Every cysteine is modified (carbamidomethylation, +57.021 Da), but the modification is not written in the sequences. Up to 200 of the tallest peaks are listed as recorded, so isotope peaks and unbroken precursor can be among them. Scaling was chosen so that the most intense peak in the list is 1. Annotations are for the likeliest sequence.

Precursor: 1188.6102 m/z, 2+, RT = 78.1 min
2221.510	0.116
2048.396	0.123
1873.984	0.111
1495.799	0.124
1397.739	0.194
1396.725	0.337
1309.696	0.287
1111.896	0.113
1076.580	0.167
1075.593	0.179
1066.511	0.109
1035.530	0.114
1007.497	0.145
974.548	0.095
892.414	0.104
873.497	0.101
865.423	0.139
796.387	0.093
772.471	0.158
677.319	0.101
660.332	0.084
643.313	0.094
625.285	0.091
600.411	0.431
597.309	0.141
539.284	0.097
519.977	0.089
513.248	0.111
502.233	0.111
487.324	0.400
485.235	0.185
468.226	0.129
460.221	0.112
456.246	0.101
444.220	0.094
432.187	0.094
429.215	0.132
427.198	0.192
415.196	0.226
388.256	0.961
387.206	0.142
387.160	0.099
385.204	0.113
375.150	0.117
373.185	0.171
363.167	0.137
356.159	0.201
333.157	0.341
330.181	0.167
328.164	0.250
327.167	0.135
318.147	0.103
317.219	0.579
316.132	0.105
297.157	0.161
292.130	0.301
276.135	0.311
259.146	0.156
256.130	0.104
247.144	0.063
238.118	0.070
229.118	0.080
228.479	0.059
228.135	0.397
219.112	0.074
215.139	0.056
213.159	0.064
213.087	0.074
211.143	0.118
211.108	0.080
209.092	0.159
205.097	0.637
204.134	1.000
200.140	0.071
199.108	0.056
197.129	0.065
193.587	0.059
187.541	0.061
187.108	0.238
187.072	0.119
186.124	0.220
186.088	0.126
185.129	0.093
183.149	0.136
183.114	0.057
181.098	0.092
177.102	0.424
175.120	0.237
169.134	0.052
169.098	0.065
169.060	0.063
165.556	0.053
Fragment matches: 177.10 (a2), 185.13 (int(AI)), 186.09 (int(QG)), 186.12 (y2-18), 187.11 (y2-17), 200.14 (int(VQ-28)), 204.13 (y2), 205.10 (b2), 213.16 (int(IV)), 219.11 (int(FA)), 228.14 (int(VQ)), 229.12 (int(DI)), 247.14 (int(FV)), 276.14 (b3), 317.22 (y3), 333.16 (int(QGF)), 363.17 (b4), 375.15 (int(TTGD)), 388.26 (y4), 432.19 (b5-18), 487.32 (y5), 600.41 (y6), 677.32 (b7), 772.47 (y8), 873.50 (y9), 974.55 (y10), 1075.59 (y11), 1309.70 (y13), 1396.73 (y14), 1397.74 (y14 M+1), 1495.80 (y15)
Candidate peptides:
- GFASSVQGFVSSFTTTGDIVAIGK, 99%
PTMs: none
Molecular formula: C107H166N26O35
Theoretical neutral mass: 2375.2009 Da
Mass error: +2.1 ppm
Backbone bonds with an ion: 16 of 23
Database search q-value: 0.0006
Residues whose order the peaks leave open: G1-F2, S5-Q7, G8-F9, S12-F13, G17-D18, G23-K24

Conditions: Proteomics-type runs of Bacillus samples. Recorded for this sample: organism: Bacillus sp. Cleavage enzyme: trypsin.